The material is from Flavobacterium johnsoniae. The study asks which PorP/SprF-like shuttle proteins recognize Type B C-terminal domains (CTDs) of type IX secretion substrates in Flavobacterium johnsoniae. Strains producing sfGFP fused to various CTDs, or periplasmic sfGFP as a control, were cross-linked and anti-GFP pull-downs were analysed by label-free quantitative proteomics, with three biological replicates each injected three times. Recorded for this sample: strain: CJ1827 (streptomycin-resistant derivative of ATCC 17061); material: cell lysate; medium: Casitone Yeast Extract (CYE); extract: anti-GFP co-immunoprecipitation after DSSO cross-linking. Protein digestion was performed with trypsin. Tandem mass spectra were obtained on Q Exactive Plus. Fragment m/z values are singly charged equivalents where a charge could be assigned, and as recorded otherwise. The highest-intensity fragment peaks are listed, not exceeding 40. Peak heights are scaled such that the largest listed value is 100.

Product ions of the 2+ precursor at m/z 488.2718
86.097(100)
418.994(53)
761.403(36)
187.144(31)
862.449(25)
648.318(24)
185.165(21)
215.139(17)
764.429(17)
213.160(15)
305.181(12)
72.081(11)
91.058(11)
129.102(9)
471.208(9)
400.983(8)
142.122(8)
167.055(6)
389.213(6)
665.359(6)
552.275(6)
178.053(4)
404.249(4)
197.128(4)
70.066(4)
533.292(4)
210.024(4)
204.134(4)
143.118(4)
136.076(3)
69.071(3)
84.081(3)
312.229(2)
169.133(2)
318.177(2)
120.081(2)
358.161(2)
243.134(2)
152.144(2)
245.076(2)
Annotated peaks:
204.134,y(2) +GK
305.181,y(3) +T
404.249,y(4) +V
533.292,y(5) +E
648.318,y(6) +D
761.403,y(7) +I
862.449,y(8) +T
215.139,b(2) +IT
129.102,y(1)-H2O
197.128,b(2)-H2O
187.144,a(2)
245.076,DE internal
358.161,IDE internal
72.081,imm V
84.081,imm K-NH3
86.097,imm L/I
Top candidate: ITIDEVTGK
Estimated confidence: 99%
Alternative assignments: none close
PTMs: none
Molecular formula: C42H74N10O16
Monoisotopic mass: 974.5284 Da
Mass error: +0.6 ppm
Matched intensity: 59%
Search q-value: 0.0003
Taxon: Flavobacterium johnsoniae
Neutral mass: 974.529 Da
Order not fixed by the main ion series: G8-K9